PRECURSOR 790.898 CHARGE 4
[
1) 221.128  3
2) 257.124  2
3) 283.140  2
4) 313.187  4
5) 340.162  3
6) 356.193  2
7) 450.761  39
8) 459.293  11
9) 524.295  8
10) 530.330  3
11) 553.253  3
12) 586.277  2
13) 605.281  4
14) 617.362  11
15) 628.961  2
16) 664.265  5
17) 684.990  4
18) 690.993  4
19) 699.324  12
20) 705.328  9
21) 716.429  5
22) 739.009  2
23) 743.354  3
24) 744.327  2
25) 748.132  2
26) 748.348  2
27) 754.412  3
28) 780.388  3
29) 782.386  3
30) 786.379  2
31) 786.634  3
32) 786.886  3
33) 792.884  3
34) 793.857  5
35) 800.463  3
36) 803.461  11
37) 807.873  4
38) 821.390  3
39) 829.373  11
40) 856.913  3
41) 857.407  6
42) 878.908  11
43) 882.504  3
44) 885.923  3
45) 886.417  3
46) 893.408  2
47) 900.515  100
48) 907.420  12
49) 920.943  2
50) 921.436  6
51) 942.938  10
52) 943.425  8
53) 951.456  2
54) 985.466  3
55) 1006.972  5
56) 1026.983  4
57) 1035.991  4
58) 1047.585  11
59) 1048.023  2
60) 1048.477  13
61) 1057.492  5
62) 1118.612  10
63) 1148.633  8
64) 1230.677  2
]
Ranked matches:
- (+43.01)-EGPAHEPKFQYC(+57.02)VAVGAQTFPSVSAPSKK - tentative
Fragment ions: y9 = 900.515, y9^2 = 450.761, b19-H2O^2 = 1048.477, b16^2 = 907.420, y6 = 617.362, b14^2 = 829.373, b15^2 = 878.908, y4 = 459.293, y8 = 803.461, y10 = 1047.585, b17^2 = 942.938, b19^3 = 705.328, y11 = 1148.633, y10^2 = 524.295, b18^2 = 1006.972, b19^2 = 1057.492, y7 = 716.429, b13^2 = 793.857, b6 = 664.265, b16^3 = 605.281, int PSK = 313.187, y9-H2O = 882.504, parent-NH3^4 13C = 786.886, parent-NH3^4 = 786.634, y5 = 530.330, b14^3 = 553.253, int GAQ = 257.124, b15^3 = 586.277, b12^2 = 744.327, b17^3 = 628.961, int VGAQ = 356.193

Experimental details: Sample species: Homo sapiens. Sample conditions: strain: HEK-293T; material: cells. The digesting enzyme was trypsin. Fragmentation was carried out by HCD, with Q Exactive as the instrument.